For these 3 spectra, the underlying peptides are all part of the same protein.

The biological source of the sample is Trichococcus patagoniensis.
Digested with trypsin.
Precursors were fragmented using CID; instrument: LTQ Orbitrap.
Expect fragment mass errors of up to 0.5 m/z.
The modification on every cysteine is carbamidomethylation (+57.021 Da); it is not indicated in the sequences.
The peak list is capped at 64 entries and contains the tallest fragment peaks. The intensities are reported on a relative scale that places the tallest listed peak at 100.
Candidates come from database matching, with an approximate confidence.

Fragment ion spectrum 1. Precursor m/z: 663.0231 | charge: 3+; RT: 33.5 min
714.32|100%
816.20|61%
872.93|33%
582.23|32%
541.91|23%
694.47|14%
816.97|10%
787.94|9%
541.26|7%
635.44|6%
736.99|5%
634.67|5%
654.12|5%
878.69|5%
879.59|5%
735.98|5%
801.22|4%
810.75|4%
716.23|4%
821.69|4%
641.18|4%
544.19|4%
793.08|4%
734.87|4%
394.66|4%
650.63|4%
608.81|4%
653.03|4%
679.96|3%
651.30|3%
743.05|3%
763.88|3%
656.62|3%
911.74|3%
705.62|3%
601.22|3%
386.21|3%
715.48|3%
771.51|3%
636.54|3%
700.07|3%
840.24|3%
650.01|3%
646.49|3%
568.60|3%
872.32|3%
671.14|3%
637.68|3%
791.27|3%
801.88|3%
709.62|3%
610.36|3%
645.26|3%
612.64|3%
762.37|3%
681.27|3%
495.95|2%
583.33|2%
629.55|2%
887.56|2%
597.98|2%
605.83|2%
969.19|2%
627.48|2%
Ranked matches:
1) EIIGM[Oxidation]PEDIKESIQQLK | 99%
Matched peaks: [(582.23, "y15+++"), (714.32, "y12++"), (787.94, "y13++"), (816.20, "y14++"), (872.93, "y15++")]

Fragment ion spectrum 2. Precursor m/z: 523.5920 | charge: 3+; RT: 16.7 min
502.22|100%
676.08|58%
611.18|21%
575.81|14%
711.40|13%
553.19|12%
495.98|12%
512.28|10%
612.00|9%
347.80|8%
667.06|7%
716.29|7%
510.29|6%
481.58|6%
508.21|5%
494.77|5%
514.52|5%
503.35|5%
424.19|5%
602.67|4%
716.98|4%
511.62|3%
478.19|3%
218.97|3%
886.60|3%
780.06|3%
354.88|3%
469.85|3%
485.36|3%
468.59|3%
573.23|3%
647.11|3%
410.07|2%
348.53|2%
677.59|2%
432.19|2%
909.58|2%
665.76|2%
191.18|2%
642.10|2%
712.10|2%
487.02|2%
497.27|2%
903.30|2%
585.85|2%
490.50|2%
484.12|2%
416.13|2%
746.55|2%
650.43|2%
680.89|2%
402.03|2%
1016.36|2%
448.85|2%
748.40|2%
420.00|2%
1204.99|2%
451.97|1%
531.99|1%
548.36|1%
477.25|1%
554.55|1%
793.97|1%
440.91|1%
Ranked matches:
1) M[Oxidation]AEAIKENIEYNK | 99%
Matched peaks: [(218.97, "b2"), (347.80, "b3"), (424.19, "y3"), (510.29, "y8-H2O++"), (553.19, "y4"), (573.23, "b10++"), (575.81, "y9++"), (611.18, "y10++"), (676.08, "y11++"), (711.40, "y12++"), (712.10, "b12++")]

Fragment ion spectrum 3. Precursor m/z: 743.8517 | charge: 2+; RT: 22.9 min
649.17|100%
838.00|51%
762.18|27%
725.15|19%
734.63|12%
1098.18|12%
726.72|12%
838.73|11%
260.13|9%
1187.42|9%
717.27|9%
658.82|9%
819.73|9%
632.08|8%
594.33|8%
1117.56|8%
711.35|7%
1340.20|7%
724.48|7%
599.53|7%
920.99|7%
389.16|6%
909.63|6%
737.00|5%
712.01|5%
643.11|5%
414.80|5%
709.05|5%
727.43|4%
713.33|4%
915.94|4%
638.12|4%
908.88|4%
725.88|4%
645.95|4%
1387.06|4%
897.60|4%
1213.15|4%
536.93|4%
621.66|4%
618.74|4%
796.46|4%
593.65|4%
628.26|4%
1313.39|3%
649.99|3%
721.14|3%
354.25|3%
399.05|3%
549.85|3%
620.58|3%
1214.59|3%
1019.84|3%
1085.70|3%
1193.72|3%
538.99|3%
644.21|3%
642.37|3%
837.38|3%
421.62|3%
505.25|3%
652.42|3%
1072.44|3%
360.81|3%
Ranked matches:
1) VAEDYM[Oxidation]IPYNQK | 99%
Matched peaks: [(389.16, "y3"), (594.33, "y9++"), (632.08, "y5-NH3"), (649.17, "y5"), (649.99, "y5 isotope"), (658.82, "y10++"), (725.15, "b6"), (734.63, "precursor-H2O++"), (762.18, "y6"), (838.00, "b7"), (1072.44, "y8"), (1098.18, "b9"), (1187.42, "y9")]

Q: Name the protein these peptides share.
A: UDP-galactopyranose mutase (C8U37_10244, A0A2T5IQ39).

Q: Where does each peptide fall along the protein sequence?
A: VAEDYMIPYNQK (144-155), MAEAIKENIEYNK (214-226), EIIGMPEDIKESIQQLK (262-278).

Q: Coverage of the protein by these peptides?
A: Coverage: 42 of 412 residues, 10%.